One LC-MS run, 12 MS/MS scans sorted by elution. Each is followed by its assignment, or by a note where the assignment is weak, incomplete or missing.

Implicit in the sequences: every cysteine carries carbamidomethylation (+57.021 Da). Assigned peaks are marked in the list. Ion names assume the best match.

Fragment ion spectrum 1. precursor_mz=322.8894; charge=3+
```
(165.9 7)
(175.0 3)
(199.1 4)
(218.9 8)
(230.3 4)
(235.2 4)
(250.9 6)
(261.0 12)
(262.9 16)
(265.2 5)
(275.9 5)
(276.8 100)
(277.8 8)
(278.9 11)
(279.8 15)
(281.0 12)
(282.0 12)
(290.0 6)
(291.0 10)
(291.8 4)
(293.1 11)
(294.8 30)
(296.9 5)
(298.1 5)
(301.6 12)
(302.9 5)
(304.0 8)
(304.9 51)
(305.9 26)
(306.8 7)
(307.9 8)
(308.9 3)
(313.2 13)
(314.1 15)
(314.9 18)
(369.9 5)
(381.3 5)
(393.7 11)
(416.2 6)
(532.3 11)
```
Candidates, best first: unassigned

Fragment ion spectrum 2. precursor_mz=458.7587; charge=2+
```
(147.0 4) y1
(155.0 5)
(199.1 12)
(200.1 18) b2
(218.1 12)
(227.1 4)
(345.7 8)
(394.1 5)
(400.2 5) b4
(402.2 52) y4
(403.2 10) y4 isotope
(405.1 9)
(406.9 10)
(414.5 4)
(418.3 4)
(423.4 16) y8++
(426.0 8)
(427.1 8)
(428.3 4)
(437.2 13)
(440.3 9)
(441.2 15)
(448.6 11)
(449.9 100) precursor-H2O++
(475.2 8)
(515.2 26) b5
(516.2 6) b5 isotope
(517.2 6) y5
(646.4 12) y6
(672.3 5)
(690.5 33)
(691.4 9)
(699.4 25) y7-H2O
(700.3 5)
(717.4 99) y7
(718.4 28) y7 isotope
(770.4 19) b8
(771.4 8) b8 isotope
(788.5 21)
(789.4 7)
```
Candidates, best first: {"AKAEDVGVK": "98%"}
Bond coverage: 6 of 8
Taxon: Thermaerobacillus caldiproteolyticus

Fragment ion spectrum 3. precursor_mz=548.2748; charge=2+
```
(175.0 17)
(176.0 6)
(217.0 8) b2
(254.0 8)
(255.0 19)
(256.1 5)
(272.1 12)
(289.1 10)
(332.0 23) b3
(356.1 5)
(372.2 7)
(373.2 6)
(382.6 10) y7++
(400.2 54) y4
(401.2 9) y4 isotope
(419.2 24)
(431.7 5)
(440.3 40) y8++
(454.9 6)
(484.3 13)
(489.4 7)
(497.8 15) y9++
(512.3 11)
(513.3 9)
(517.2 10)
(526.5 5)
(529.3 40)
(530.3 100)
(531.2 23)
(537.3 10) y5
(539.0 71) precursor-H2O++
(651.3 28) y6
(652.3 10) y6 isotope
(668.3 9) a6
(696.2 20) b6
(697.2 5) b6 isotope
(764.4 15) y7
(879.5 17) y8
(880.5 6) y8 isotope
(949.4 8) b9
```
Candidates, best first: {"TDDLNHPGVK": "99%"}
Bond coverage: 7 of 9
Taxon: Thermaerobacillus caldiproteolyticus

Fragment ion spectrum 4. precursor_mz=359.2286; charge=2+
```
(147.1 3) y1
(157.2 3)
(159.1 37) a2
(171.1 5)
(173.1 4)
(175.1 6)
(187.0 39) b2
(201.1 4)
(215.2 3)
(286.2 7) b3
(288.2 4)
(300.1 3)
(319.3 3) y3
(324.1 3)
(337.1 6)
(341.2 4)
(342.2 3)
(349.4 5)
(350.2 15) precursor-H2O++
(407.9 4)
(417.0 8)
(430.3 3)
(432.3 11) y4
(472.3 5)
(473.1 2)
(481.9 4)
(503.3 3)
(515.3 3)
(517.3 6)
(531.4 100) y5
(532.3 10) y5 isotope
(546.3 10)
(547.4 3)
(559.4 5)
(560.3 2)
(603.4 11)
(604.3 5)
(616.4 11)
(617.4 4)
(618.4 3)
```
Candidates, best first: {"SVVIATK": "30%"}

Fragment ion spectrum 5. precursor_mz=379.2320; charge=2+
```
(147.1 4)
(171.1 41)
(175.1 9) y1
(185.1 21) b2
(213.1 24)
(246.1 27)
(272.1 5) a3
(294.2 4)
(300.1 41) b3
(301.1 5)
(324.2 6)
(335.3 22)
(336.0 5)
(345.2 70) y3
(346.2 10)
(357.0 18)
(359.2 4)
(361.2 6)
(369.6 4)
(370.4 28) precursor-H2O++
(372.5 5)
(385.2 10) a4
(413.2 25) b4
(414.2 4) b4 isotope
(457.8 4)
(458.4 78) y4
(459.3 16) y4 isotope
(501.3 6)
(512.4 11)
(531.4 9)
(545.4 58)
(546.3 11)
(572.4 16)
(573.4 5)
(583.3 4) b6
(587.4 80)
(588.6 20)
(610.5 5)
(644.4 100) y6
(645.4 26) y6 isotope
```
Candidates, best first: {"LADLLGR": "75%", "GIEVLAR": "10%"}

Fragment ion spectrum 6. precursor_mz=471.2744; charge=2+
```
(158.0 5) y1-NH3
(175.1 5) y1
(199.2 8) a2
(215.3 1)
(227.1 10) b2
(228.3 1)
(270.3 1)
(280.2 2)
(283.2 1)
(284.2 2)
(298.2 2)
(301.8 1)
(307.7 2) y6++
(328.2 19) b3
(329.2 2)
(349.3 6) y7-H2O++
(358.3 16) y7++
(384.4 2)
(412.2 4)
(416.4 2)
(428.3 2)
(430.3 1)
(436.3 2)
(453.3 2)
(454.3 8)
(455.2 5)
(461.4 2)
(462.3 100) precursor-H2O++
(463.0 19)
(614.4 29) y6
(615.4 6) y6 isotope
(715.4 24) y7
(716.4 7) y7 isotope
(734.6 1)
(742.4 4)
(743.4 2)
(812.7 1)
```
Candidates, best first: {"ILTPTPSGR": "60%"}

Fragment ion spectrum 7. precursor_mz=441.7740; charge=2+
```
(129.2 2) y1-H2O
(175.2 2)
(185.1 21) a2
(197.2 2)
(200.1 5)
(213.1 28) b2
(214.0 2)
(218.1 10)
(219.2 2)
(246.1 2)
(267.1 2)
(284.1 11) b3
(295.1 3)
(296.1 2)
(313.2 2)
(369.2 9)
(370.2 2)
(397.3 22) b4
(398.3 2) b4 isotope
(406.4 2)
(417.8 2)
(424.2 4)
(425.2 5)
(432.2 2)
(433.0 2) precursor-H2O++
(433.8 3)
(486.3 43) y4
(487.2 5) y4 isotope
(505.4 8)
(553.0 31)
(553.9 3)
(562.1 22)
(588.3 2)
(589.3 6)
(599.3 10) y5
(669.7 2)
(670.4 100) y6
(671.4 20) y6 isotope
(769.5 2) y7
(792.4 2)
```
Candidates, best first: {"IVAIPNQK": "85%"}
Bond coverage: 4 of 7
Taxon: Thermaerobacillus caldiproteolyticus

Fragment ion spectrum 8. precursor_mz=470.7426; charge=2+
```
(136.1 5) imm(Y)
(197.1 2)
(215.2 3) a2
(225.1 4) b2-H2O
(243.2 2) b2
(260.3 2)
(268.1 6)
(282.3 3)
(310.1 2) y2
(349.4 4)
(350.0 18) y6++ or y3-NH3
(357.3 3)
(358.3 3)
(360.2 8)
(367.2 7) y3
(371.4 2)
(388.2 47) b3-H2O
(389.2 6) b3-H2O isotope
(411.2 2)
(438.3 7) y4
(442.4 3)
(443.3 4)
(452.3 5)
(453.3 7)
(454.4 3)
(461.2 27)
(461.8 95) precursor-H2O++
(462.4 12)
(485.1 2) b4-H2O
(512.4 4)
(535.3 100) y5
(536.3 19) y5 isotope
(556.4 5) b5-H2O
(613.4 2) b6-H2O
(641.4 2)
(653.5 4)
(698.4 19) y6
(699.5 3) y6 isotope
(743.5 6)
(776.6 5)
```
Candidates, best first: {"EIYPAGYK": "95%"}
Bond coverage: 5 of 7
Taxon: Thermaerobacillus caldiproteolyticus

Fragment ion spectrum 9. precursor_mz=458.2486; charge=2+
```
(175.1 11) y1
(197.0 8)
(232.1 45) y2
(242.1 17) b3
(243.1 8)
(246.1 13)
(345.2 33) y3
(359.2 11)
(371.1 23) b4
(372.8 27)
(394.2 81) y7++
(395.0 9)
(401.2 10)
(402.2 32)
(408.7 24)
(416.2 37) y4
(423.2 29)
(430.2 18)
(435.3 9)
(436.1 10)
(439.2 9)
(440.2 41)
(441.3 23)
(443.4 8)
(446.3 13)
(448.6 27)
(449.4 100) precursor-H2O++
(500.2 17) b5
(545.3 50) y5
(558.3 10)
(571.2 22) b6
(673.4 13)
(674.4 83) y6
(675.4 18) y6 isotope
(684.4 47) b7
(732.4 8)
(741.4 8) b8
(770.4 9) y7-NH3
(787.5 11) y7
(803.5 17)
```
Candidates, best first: {"GAIEEAIGR": "99%"}
Bond coverage: 7 of 8
Taxon: Thermaerobacillus caldiproteolyticus

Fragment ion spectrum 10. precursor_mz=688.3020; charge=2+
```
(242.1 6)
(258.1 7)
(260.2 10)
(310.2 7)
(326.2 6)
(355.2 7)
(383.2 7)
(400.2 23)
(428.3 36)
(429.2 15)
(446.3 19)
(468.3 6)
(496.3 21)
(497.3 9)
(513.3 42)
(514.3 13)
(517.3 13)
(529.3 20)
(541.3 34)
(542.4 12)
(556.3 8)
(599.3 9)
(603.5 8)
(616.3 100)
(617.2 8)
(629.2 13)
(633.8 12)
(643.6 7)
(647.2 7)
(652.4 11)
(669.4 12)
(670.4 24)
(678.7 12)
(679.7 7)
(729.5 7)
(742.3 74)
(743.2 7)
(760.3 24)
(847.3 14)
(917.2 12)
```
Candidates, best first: no peptide assigned

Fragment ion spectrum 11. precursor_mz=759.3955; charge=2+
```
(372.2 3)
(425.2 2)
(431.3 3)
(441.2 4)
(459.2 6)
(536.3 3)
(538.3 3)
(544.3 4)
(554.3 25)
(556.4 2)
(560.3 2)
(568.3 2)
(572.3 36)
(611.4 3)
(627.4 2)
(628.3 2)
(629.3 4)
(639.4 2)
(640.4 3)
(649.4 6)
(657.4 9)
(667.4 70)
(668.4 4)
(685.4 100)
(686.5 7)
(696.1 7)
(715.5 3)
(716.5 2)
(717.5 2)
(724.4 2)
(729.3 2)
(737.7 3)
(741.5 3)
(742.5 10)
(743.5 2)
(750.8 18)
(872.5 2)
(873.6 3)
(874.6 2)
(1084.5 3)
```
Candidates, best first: unknown

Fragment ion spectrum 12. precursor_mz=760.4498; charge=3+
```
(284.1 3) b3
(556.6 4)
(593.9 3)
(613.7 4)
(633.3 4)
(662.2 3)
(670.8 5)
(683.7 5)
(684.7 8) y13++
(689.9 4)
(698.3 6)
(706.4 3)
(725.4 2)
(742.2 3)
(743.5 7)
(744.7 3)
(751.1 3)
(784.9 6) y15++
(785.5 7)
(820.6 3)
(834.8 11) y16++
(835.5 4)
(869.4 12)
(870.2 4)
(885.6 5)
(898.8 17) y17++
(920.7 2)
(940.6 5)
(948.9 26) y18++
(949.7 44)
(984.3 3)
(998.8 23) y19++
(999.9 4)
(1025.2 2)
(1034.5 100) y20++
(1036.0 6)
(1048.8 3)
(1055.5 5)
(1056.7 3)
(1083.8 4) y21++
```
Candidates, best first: {"IVAVTQVSNVLGTINPVKDIAK": "90%"}
Bond coverage: 8 of 21
Taxon: Thermaerobacillus caldiproteolyticus

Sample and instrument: The specimen is from Thermaerobacillus caldiproteolyticus. Sample details: strain: 1A02591; material: culture supernatant (secretome); medium: casein medium (0.3% casein, 0.2% yeast extract, artificial seawater, pH 7.5); time: 12 h growth at 55°C; extract: TCA/acetone precipitated proteins, trypsin digest; genome: JAEILW000000000. The protein sample was treated with trypsin for digestion. Acquired on LTQ Orbitrap Elite with CID. Fragment m/z values are accurate only to about 0.5.